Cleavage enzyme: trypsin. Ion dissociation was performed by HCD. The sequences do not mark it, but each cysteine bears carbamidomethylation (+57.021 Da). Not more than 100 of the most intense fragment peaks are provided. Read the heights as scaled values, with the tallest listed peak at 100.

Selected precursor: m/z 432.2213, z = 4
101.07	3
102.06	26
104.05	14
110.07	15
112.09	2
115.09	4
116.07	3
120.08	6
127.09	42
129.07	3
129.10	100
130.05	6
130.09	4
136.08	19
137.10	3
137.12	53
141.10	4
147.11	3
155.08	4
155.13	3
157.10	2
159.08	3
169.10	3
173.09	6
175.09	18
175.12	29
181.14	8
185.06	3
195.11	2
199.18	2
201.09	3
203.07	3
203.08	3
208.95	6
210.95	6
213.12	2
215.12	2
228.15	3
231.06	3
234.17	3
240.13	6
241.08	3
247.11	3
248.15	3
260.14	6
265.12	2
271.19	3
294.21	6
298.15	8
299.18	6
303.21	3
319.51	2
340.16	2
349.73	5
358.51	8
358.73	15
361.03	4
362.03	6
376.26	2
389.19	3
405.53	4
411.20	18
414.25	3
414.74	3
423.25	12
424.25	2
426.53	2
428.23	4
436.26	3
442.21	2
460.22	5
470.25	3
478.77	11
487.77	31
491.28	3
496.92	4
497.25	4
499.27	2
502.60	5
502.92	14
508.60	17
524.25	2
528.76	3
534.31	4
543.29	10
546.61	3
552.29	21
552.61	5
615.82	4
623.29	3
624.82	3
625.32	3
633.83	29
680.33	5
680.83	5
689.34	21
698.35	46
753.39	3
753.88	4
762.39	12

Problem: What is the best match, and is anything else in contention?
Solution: AMKEYEEEERKKR - confident

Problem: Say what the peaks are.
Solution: 102.06 [Imm-E] | 104.05 [Imm-M] | 112.09 [Imm-R-NH3] | 136.08 [Imm-Y] | 175.09 [a2] | 175.12 [y1] | 203.08 [b2] | 260.14 [int(MK)] | 294.21 [y4(2+)] | 303.21 [y2] | 349.73 [y5-H2O(2+)] | 358.73 [y5(2+)] | 389.19 [int(MKE)] | 414.25 [y6-H2O(2+)] | 414.74 [y6-NH3(2+)] | 423.25 [y6(2+)] | 442.21 [b4-H2O] | 460.22 [b4] | 478.77 [y7-H2O(2+)] | 487.77 [y7(2+)] | 508.60 [y11(3+)] | 543.29 [y8-H2O(2+)] | 552.29 [y8(2+)] | 623.29 [b5] | 624.82 [y9-H2O(2+)] | 625.32 [y9-NH3(2+)] | 633.83 [y9(2+)] | 689.34 [y10-H2O(2+)] | 698.35 [y10(2+)] | 753.39 [y11-H2O(2+)] | 753.88 [y11-NH3(2+)] | 762.39 [y11(2+)]